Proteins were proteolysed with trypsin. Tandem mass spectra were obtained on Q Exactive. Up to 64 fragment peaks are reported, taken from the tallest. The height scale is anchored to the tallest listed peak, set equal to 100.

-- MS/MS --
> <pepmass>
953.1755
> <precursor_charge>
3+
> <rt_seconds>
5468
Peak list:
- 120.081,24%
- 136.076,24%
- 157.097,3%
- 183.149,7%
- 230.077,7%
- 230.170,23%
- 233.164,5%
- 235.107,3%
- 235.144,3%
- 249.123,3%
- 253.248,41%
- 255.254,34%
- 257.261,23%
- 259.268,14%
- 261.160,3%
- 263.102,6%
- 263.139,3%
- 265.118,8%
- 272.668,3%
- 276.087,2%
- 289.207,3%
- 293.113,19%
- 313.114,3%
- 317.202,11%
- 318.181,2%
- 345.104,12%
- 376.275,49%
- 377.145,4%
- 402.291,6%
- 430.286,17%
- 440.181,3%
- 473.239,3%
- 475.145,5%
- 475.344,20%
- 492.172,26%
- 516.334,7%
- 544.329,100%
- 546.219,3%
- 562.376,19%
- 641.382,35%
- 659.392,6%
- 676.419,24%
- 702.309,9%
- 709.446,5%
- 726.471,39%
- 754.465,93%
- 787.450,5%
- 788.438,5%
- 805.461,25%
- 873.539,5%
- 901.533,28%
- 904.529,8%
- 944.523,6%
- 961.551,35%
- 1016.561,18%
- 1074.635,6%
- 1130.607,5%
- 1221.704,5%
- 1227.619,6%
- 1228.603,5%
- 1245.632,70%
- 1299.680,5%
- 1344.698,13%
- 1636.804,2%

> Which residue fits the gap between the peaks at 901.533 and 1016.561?
Here the gap is 115.028, a match for aspartate (D) with its residue mass of 115.027.

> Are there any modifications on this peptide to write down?
Yes, specifically a TMT 6/10/11-plex tag on the N-terminus and a TMT 6/10/11-plex tag on K21.

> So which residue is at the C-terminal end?
Lysine, written K.

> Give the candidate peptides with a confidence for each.
[TMT6plex]-SINPIFDNDVYEFLGVENSVK[TMT6plex], 99%

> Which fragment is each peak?
376.28 y1 | 475.34 y2 | 562.38 y3 | 676.42 y4 | 805.46 y5 | 904.53 y6 | 961.55 y7 | 1074.64 y8 | 1221.70 y9 | 317.20 b1 | 430.29 b2 | 544.33 b3 | 641.38 b4 | 754.47 b5 | 901.53 b6 | 1016.56 b7 | 1130.61 b8 | 1245.63 b9 | 1344.70 b10 | 1636.80 b12 | 659.39 y4-NH3 | 787.45 y5-H2O | 788.44 y5-NH3 | 944.52 y7-NH3 | 1227.62 b9-H2O | 1228.60 b9-NH3 | 289.21 a1 | 402.29 a2 | 516.33 a3 | 726.47 a5 | 873.54 a6 | 157.10 internal GV | 230.08 internal DN | 233.16 internal IF-CO | 235.11 internal FD-CO | 235.14 internal VY-CO | 261.16 internal IF | 263.10 internal FD | 263.14 internal VY | 265.12 internal YE-CO | 293.11 internal YE | 318.18 internal FLG | 345.10 internal DND | 377.15 internal FDN | 440.18 internal YEF | 473.24 internal PIFD | 492.17 internal FDND | 702.31 internal PIFDND | 120.08 Imm-F | 136.08 Imm-Y | 230.17 whole tag

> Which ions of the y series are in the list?
y1, y2, y3, y4, y5, y6, y7, y8 and y9.

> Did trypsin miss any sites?
The peptide contains none.

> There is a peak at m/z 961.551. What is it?
m/z 961.551 represents y7, namely the last 7 residues (GVENSVK), charge 1+.